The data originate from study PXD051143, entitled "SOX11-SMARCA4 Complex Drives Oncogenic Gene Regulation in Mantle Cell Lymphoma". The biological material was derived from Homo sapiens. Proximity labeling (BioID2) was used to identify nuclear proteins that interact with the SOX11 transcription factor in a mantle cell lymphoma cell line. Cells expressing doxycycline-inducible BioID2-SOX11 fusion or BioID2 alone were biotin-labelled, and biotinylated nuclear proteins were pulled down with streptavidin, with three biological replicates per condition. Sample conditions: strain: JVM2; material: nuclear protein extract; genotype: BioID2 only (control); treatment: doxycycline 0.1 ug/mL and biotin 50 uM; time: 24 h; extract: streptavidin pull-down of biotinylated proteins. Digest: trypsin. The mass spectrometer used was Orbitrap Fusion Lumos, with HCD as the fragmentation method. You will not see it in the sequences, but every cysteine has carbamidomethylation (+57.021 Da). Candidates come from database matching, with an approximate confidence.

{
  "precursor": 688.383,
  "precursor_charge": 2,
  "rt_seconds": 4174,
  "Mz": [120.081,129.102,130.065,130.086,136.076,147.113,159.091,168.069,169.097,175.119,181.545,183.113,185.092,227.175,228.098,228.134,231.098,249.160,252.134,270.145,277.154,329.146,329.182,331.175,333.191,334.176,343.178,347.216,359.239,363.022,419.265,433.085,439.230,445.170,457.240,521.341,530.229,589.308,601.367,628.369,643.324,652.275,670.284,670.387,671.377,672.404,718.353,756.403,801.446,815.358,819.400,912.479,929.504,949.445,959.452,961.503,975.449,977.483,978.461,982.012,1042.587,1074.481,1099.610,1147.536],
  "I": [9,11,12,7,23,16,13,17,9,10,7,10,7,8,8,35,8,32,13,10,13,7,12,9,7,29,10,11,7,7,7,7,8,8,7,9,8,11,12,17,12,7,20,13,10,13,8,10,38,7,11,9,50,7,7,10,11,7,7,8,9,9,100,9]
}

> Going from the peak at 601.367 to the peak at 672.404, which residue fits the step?
The spacing of 71.037 matches alanine (A), whose residue mass is 71.037.

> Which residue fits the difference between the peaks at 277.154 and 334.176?
The residue matching the gap of 57.022 is glycine (G), residue mass 57.021.

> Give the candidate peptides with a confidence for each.
* LYGLQEALEIAR, very high

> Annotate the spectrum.
imm(Y) at 136.08 | y1+ at 175.12 | a2+ at 249.16 | b2+ at 277.15 | QEA internal at 329.15 | b3+ at 334.18 | y3+ at 359.24 | y5+ at 601.37 | y6+ at 672.40 | y7+ at 801.45 | y8-NH3+ at 912.48 | y8+ at 929.50 | y9+ at 1042.59 | y10+ at 1099.61

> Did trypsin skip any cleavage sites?
No, none.

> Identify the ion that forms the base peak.
You are looking at y10+ at m/z 1099.610, which corresponds to the last 10 residues (GLQEALEIAR), charge 1+.

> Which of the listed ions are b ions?
b2 and b3.

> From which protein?
Transcription factor 20 (TCF20, Q9UGU0), residues 1872 to 1883.